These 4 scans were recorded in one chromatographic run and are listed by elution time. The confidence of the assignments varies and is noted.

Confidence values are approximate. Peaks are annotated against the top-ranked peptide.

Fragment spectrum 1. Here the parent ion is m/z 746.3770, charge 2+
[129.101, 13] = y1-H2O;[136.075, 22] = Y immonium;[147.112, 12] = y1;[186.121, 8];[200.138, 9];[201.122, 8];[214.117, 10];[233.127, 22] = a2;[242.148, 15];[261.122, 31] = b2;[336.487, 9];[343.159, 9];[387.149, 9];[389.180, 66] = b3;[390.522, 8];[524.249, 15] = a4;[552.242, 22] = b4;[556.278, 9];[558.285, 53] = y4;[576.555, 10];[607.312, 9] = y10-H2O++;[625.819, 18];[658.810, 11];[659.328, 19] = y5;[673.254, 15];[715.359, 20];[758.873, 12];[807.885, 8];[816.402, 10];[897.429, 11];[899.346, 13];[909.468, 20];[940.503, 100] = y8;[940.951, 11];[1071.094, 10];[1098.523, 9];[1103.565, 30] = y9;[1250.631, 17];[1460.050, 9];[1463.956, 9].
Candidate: PYQYPALTPE(cam)QK
Estimated probability: 70%
Competing matches: -
Observed mass: 1490.739 Da

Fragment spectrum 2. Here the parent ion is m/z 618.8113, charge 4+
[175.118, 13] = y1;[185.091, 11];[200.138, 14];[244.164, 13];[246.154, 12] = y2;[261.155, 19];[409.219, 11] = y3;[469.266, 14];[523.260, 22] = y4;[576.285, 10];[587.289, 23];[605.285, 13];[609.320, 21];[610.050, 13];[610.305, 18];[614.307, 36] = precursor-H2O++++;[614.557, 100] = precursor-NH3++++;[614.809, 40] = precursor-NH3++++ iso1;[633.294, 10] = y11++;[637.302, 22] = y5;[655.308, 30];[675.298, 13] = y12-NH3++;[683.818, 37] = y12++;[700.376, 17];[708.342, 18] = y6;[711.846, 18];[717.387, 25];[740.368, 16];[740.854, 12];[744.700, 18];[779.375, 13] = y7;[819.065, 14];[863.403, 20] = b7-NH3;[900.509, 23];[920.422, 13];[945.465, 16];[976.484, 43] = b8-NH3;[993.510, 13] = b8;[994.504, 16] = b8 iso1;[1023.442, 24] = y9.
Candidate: QLFHPEQLITGK(cam)EDAANNYAR
Estimated probability: 60%
Competing matches: QLFHPEQLITGKED(cam)AANNYAR [5%]; QLFHPEQLITGKE(cam)DAANNYAR [5%]
Too few site-determining ions to place the modification firmly.
Observed mass: 2471.216 Da

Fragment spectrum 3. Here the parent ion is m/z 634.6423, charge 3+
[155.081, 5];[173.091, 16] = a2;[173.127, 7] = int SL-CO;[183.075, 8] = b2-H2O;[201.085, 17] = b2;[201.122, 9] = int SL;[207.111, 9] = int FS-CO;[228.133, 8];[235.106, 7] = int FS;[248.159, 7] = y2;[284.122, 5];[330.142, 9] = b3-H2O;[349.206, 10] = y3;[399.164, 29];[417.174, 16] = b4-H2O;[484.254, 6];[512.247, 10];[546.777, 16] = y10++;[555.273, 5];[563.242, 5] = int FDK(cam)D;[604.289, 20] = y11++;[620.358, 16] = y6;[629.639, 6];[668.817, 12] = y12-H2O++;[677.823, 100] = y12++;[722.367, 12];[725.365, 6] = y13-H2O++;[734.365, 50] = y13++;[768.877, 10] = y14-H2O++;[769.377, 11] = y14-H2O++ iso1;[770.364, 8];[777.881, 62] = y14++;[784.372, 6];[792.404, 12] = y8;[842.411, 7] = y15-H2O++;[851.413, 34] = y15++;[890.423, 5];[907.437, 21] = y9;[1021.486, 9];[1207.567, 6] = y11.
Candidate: EAFSLFDK(cam)DGDGTITTK
Estimated probability: 65%
Competing matches: -
Observed mass: 1900.905 Da

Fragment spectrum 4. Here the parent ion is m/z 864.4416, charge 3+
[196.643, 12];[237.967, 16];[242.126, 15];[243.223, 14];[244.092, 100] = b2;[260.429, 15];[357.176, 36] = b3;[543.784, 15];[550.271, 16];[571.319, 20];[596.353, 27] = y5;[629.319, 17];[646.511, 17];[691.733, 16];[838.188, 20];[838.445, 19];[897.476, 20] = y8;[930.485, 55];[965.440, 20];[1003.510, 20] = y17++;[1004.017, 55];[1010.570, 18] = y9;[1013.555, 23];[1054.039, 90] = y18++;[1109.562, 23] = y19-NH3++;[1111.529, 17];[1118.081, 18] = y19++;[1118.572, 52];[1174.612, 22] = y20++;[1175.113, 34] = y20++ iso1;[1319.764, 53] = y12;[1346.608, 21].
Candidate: DQLQTFSEEH(cam)PVLLTEAPLNPR
Estimated probability: 25%
Competing matches: DQLQTFSE(cam)EHPVLLTEAPLNPR [5%]; DQLQTFSEE(cam)HPVLLTEAPLNPR [5%]
Too few site-determining ions to place the modification firmly.
Observed mass: 2590.303 Da

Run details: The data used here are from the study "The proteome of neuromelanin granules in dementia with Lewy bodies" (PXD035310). Sampled organism(s): Homo sapiens. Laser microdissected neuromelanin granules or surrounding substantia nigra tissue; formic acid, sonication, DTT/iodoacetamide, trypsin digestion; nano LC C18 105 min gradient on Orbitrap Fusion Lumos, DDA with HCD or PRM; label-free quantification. Protein digestion was performed with trypsin. The spectra come from Orbitrap Fusion Lumos, and fragmentation was by HCD.